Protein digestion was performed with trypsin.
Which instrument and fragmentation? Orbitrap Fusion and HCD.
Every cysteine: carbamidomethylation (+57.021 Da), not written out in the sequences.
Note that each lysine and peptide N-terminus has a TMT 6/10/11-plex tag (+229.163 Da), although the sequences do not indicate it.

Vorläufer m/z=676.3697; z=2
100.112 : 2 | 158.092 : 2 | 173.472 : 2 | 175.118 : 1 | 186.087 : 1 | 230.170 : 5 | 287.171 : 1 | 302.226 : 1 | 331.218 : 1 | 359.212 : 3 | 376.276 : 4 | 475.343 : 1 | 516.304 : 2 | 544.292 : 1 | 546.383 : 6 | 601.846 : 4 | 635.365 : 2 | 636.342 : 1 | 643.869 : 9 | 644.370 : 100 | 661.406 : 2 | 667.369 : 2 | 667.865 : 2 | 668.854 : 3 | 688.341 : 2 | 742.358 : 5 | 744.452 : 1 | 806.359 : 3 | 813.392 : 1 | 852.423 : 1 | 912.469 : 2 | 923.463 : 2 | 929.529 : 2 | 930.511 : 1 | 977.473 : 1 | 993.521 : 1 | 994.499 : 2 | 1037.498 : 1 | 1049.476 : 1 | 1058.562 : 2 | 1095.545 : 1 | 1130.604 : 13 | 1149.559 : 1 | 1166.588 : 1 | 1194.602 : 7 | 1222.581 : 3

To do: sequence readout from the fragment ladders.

The 2+ precursor ion, m/z 676.3697, has neutral mass 1350.725 Da.

Starting from water plus a proton (19.018), the y series reads from the C-terminus:
y1 376.276: +357.258 = K(+229.16)
y2 475.343: +99.067 = V
y3 546.383: +71.040 = A
y4 661.406: +115.023 = D
y? 993.521: +332.115 = an unresolved gap
From the final y ion to the full peptide (MH+): 358.21 = E with the terminal +229.16

b ladder as read from the N-terminus, with a proton (1.007) as the base:
b1 359.212: +358.205 = E with the terminal +229.16
b3 544.292: +185.080 = possibly A + N, or G + Q
b5 806.359: +262.067 = possibly D + M(+15.99), or M + M
MH+ - H2O - last b ion: 527.36 = an unresolved gap

From b 544.292, y 661.406 and the neutral mass: 147.04 = M(+15.99)

The steps fix E<gap 185.080>M(ox)DAVK, where a mass stands for residues that they leave open.

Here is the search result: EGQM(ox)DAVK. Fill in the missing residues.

185.080 Da is GQ, whose residues add up to 185.080.
Peptide mass: 1350.722 Da (calculated).

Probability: 0.99
Fragment matches: 376.276 [y1]; 475.343 [y2]; 546.383 [y3]; 661.406 [y4]; 993.521 [y7]; 359.212 [b1]; 544.292 [b3]; 806.359 [b5]; 929.529 [y7-CH4SO]; 742.358 [b5-CH4SO]; 813.392 [b6-CH4SO]; 331.218 [a1]; 644.370 [prec-CH4SO++]; 158.092 [int GQ-CO]; 186.087 [int GQ]; 230.170 [whole tag]